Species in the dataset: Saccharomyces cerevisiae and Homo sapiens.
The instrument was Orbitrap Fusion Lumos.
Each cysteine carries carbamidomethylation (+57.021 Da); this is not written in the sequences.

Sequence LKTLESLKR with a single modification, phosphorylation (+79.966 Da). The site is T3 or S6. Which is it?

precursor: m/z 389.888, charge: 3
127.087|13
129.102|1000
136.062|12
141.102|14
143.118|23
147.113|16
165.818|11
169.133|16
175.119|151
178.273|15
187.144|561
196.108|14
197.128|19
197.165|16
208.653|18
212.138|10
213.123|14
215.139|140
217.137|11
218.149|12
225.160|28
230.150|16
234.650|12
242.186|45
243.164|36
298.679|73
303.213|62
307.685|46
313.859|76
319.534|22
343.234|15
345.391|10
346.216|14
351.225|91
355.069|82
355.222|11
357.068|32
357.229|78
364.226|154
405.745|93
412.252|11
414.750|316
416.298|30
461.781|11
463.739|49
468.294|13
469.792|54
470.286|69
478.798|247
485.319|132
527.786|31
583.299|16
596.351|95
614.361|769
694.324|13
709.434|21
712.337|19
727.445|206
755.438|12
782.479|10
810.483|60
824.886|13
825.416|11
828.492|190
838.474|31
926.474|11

The evidence from b3 at 343.234, y4 at 583.299 and y5 at 712.337 fits S6 and not T3. The site of modification is S6; the peptide is LKTLES(+79.97)LKR.

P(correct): 99%
What each peak is: y1 = 175.12, TL-28 internal = 187.14, TL-18 internal = 197.13, y3(2+) = 208.65, KT-18 internal = 212.14, TL internal = 215.14, b2-17 = 225.16, KT internal = 230.15, b2 = 242.19, y4-98(2+) = 243.16, y2 = 303.21, y5-98(2+) = 307.69, b3 = 343.23, parent-98(3+) = 357.23, y6-98(2+) = 364.23, y7-98(2+) = 414.75, y3 = 416.30, y7(2+) = 463.74, y8-98(2+) = 478.80, y4-98 = 485.32, y8(2+) = 527.79, y4 = 583.30, y5-98 = 614.36, y5-18 = 694.32, y5 = 712.34, y6-98 = 727.45, y6 = 825.42, y7-98 = 828.49, y7 = 926.47